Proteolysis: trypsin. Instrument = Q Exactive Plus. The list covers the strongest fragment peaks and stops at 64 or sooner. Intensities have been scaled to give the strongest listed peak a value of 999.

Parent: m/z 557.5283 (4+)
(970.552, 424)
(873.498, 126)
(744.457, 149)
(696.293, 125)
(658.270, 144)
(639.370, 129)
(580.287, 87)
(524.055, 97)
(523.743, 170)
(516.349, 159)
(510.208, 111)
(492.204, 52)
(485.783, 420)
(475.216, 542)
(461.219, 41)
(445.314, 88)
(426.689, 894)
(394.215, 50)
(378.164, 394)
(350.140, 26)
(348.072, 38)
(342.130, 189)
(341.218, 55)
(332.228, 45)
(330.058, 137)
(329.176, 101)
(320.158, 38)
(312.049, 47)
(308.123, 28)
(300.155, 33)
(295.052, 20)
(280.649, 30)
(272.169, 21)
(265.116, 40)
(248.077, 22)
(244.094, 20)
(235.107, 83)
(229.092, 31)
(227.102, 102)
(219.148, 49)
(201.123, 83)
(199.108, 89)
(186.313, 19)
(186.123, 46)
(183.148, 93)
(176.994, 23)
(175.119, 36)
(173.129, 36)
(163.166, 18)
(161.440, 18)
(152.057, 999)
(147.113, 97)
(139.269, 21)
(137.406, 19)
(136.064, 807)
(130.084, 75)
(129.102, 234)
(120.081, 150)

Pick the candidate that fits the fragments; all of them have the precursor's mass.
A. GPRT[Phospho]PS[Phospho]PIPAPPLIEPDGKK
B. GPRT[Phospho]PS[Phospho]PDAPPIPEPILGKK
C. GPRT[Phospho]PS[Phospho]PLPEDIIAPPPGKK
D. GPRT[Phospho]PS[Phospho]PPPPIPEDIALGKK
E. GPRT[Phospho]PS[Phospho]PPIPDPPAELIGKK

Answer: D, GPRT[Phospho]PS[Phospho]PPPPIPEDIALGKK. The matched b and y ions number 3 for A, 4 for B, 3 for C, 10 for D and 5 for E.

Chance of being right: 0.99
Identified fragments:
129.102	y1-H2O
130.084	y1-NH3
147.113	y1
186.123	internal-GK
199.108	internal-PE-CO
227.102	internal-PE
300.155	internal-DIA
332.228	y3
342.130	internal-PED
378.164	b7-H3PO4++
394.215	b4-H3PO4
426.689	b8-H3PO4++
445.314	y4
475.216	b9-H3PO4++
485.783	y9++
492.204	b4
516.349	y5
523.743	b10-H3PO4++
580.287	b11-H3PO4++
639.370	y12++
658.270	b6-H3PO4
744.457	y7
873.498	y8
970.552	y9